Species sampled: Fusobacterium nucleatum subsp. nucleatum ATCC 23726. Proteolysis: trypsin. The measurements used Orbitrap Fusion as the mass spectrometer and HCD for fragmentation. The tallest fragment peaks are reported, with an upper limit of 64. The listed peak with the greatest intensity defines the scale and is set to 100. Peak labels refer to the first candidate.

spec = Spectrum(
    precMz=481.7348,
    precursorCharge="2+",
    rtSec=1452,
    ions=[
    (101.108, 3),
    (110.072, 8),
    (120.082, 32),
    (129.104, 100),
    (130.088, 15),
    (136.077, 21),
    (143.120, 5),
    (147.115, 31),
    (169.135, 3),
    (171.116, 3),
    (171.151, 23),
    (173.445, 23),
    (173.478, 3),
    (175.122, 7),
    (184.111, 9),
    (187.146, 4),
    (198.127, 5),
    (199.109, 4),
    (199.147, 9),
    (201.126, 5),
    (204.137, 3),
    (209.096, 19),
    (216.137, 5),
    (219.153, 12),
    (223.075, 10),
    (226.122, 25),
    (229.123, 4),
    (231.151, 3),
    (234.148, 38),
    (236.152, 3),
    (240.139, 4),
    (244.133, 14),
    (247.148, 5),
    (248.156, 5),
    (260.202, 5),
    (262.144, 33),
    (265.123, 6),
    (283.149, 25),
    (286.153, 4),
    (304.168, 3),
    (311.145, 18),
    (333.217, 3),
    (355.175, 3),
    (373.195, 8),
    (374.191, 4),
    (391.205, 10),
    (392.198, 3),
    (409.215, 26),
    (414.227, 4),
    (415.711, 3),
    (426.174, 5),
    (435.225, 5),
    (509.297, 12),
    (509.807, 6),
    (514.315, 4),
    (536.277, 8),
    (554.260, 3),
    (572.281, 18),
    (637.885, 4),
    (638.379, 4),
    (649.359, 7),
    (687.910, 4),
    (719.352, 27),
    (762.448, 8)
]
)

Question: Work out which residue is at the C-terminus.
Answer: K, that is, lysine.

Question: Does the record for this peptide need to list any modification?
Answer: Modifications to report: none.

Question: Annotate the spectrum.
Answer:
* 147.12 = y1
* 262.14 = y2
* 409.22 = y3
* 572.28 = y4
* 719.35 = y5
* 244.13 = b2
* 391.21 = b3
* 129.10 = y1-H2O
* 130.09 = y1-NH3
* 415.71 = y6-NH3^2+
* 226.12 = b2-H2O
* 373.20 = b3-H2O
* 216.14 = a2
* 426.17 = YFD internal
* 101.11 = K immonium
* 120.08 = F immonium
* 136.08 = Y immonium

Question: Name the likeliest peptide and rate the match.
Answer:
  DKFYFDK: high, 99%

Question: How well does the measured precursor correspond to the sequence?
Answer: With a calculated m/z of 481.7345, the error comes to +0.5 ppm.